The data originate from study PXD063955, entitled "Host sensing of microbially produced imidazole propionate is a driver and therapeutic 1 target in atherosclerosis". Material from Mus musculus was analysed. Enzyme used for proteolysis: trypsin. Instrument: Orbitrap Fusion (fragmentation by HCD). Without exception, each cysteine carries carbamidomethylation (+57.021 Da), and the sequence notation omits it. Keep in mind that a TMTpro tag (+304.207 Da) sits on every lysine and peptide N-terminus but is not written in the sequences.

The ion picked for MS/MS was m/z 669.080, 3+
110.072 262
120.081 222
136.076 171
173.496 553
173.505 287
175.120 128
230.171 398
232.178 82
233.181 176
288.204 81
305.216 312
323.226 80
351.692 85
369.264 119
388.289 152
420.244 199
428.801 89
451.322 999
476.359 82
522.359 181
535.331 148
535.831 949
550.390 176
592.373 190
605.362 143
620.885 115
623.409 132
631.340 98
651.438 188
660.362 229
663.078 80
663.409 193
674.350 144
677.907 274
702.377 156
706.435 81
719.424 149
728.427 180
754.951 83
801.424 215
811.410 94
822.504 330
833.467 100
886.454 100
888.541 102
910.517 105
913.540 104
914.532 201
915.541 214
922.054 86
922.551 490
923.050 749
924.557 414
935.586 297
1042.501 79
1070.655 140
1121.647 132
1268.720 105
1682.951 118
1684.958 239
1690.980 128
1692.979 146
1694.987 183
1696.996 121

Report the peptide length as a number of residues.
10 residues.

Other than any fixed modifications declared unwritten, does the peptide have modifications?
Modifications to report: none.

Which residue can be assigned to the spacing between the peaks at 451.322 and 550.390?
The gap is 99.068, which matches valine (V), residue mass 99.068.

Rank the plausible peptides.
KFADIGNTVK, secure

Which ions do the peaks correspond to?
| m/z | ion |
|---|---|
| 120.081 | immonium F |
| 305.216 | intact tag |
| 369.264 | b1++ |
| 451.322 | y1 |
| 535.831 | b4++ |
| 550.390 | y2 |
| 592.373 | b5++ |
| 620.885 | b6++ |
| 651.438 | y3 |
| 663.078 | parent-H2O+++ |
| 663.409 | parent-NH3+++ |
| 677.907 | b7++ |
| 719.424 | b8-H2O++ |
| 728.427 | b8++ |
| 822.504 | y5 |
| 935.586 | y6 |
| 1070.655 | b4 |
| 1121.647 | y8 |
| 1268.720 | y9 |
Likely co-fragmented peptide: DPNALFETHGAEEIR/3 at m/z 668.34, with y1 175.120, y2 288.204, b3 631.340, y6 674.350, b4 702.377, y7 811.410